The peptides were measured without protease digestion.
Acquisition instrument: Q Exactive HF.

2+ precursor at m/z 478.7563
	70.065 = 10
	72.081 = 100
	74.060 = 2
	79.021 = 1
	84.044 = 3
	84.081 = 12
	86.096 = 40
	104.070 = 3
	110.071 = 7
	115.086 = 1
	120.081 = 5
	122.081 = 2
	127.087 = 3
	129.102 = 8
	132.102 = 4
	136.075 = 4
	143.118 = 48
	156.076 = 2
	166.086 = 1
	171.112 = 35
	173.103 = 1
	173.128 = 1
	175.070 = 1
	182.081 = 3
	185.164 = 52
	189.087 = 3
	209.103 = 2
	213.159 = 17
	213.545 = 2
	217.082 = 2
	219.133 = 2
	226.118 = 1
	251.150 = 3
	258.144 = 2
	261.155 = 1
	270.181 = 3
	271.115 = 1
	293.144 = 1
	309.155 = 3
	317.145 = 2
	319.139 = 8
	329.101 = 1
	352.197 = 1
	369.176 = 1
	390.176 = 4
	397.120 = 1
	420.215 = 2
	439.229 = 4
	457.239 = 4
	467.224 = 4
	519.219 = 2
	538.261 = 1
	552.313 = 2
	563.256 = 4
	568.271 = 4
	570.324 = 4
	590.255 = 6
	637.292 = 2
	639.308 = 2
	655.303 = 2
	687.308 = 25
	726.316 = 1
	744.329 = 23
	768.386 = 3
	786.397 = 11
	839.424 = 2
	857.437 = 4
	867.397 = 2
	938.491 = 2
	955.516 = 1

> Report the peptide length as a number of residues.
Residues: 9.

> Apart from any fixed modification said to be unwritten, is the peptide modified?
None.

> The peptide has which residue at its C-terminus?
Leucine or isoleucine, i.e. L/I.

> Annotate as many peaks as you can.
* 132.102 = y1
* 219.133 = y2
* 457.239 = y4
* 570.324 = y5
* 786.397 = y7
* 857.437 = y8
* 171.112 = b2
* 258.144 = b3
* 439.229 = y4-H2O
* 552.313 = y5-H2O
* 768.386 = y7-H2O
* 839.424 = y8-H2O
* 420.215 = y8-H2O 2+
* 369.176 = b4-H2O
* 143.118 = a2
* 189.087 = internal TS
* 217.082 = internal SE
* 251.150 = internal LH
* 352.197 = internal LHT
* 467.224 = internal SELH
* 72.081 = V immonium
* 74.060 = T immonium
* 84.044 = E-H2O immonium
* 86.096 = L/I immonium
* 110.071 = H immonium

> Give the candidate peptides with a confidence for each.
VASELHTSL (0.99)